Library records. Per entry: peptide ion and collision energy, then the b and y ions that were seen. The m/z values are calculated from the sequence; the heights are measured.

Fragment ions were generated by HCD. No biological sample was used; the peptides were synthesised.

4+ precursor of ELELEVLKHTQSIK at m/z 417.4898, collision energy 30
<peaks>
[147.113, 0.625] (y1)
[243.134, 0.500] (b2)
[260.197, 0.125] (y2)
[347.229, 0.188] (y3)
[351.885, 0.125] (y9 3+)
[357.201, 0.312] (y6 2+)
[372.177, 0.062] (b3)
[394.900, 0.062] (y10 3+)
[421.248, 0.500] (y7 2+)
[432.594, 0.250] (y11 3+)
[475.287, 0.125] (y4)
[477.790, 0.938] (y8 2+)
[527.324, 1.000] (y9 2+)
[576.335, 0.438] (y5)
[591.846, 1.000] (y10 2+)
[648.388, 0.188] (y11 2+)
[713.394, 0.750] (y6)
[841.489, 0.188] (y7)
[954.573, 0.062] (y8)
</peaks>

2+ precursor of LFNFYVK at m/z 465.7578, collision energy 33
<peaks>
[147.113, 0.430] (y1)
[246.181, 0.370] (y2)
[261.160, 0.170] (b2)
[375.203, 0.070] (b3)
[409.245, 0.340] (y3)
[556.313, 0.290] (y4)
[670.356, 1.000] (y5)
[817.424, 0.800] (y6)
</peaks>

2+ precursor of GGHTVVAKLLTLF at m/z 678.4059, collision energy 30
<peaks>
[166.086, 0.160] (y1)
[252.109, 1.000] (b3)
[279.170, 0.400] (y2)
[353.157, 0.940] (b4)
[432.259, 0.360] (b9 2+)
[452.225, 0.740] (b5)
[488.801, 0.250] (b10 2+)
[539.324, 0.550] (b11 2+)
[551.294, 0.570] (b6)
[595.866, 0.460] (b12 2+)
[621.384, 0.170] (y11 2+)
[622.331, 0.260] (b7)
[734.481, 0.200] (y6)
[750.426, 0.220] (b8)
[805.518, 0.320] (y7)
[863.510, 0.360] (b9)
[904.587, 0.450] (y8)
[976.594, 0.260] (b10)
[1077.641, 0.220] (b11)
[1104.703, 0.170] (y10)
</peaks>